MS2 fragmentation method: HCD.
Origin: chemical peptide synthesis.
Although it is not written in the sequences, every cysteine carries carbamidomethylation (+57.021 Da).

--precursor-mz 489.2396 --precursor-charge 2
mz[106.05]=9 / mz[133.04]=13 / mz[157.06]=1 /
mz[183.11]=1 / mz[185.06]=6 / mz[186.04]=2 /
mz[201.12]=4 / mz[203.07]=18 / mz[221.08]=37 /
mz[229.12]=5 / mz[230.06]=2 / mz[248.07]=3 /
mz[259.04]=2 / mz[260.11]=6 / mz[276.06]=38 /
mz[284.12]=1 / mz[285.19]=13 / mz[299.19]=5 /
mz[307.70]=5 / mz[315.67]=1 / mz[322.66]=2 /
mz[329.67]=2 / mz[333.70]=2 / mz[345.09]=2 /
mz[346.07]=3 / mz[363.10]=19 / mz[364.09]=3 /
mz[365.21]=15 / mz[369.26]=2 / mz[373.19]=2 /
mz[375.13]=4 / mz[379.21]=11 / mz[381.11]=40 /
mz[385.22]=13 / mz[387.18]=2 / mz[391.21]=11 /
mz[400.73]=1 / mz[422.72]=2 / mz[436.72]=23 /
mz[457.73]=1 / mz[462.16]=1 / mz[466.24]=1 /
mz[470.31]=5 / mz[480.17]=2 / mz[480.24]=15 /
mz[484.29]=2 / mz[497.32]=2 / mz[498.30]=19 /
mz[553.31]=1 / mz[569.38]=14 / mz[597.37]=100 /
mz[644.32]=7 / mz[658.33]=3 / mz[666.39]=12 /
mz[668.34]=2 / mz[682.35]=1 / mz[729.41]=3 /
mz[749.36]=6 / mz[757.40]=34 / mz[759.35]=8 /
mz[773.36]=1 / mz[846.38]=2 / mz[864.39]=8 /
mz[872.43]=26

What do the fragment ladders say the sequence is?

Charge 2+ and m/z 489.2396 put the neutral mass of the precursor at 976.465 Da.

Beginning at water plus a proton (19.018), read the y ions from the C-terminus:
y1 106.05: +87.03 = S
y2 221.08: +115.03 = D
y3 381.11: +160.03 = C(+57.02)
y4 480.17: +99.06 = V
y6 749.36: +269.19 = possibly L/I + R
y7 864.39: +115.03 = D
From the last y ion to the intact peptide (MH+): 113.08 = L/I

From the N-terminus, the b series, with one proton (1.007) as its origin:
b2 229.12: +228.11 = possibly D + L/I, or E + V, or M + P
b3 385.22: +156.10 = R
b4 498.30: +113.08 = L/I
b5 597.37: +99.07 = V
b6 757.40: +160.03 = C(+57.02)
b7 872.43: +115.03 = D
MH+ less water exceeds the last b ion by 87.03, corresponding to S

LDRIVCDS matches; calculated mass 976.465 Da. The masses do not tell L from I, so that choice is not read from the ladders.

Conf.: confident, 99%
Fragment annotation: [(106.05, "y1 +S"), (221.08, "y2 +D"), (381.11, "y3 +C"), (480.17, "y4 +V"), (749.36, "y6 +RI"), (864.39, "y7 +D"), (229.12, "b2 +LD"), (385.22, "b3 +R"), (498.30, "b4 +I"), (597.37, "b5 +V"), (299.19, "b5 2+"), (757.40, "b6 +C"), (379.21, "b6 2+"), (872.43, "b7 +D"), (436.72, "b7 2+"), (203.07, "y2-H2O"), (363.10, "y3-H2O"), (462.16, "y4-H2O"), (846.38, "y7-H2O"), (201.12, "a2"), (470.31, "a4"), (569.38, "a5"), (729.41, "a6"), (480.24, "precursor-H2O 2+"), (248.07, "int(CD-CO)"), (260.11, "int(VC)"), (276.06, "int(CD)"), (369.26, "int(RIV)"), (373.19, "int(IVC)"), (375.13, "int(VCD)"), (484.29, "int(DRIV)"), (133.04, "imm. C(cam)")]